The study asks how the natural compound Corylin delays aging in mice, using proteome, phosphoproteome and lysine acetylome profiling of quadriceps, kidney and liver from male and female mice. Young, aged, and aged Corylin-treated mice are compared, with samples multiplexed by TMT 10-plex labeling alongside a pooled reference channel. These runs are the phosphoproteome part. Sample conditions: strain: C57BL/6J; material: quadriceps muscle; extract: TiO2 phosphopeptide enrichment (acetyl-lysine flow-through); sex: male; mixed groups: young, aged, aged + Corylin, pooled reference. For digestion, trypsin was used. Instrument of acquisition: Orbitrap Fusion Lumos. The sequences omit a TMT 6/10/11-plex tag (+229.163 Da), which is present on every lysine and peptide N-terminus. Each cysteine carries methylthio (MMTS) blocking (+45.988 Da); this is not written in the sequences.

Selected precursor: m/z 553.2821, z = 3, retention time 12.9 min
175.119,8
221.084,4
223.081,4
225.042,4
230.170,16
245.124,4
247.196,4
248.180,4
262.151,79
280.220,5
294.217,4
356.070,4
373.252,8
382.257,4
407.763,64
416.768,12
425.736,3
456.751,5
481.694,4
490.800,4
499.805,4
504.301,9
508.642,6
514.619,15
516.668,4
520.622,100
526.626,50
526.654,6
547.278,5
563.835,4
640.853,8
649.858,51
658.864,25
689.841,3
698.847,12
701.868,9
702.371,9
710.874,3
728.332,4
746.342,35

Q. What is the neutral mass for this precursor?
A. Result 1656.824 Da; calc: (m/z − 1.00728) × 3.

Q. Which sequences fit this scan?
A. KTGS[Phospho]PSQGDSR, 0.98

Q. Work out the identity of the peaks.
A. 520.62 precursor-H3PO4+++; 262.15 y2+; 407.76 b4-H3PO4++; 649.86 b9-H3PO4++; 746.34 y7+; 230.17 intact tag; 698.85 b9++; 373.25 b3++; 175.12 y1+; 547.28 precursor-H2O+++; 456.75 b4++; 245.12 y2-NH3+; 728.33 y7-H2O+; 563.84 b7-H3PO4++; 294.22 b1++; 499.81 b6-H3PO4++; 689.84 b9-H2O++

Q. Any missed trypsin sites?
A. The missed-cleavage count is 1, with no cut after K1.

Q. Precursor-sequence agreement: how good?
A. A theoretical m/z of 553.2819 puts the error at +0.4 ppm.

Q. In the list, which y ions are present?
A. y1, y2 and y7.

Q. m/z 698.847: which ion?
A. The signal at m/z 698.847 corresponds to b9++, namely the first 9 residues (KTGSPSQGD), charge 2+.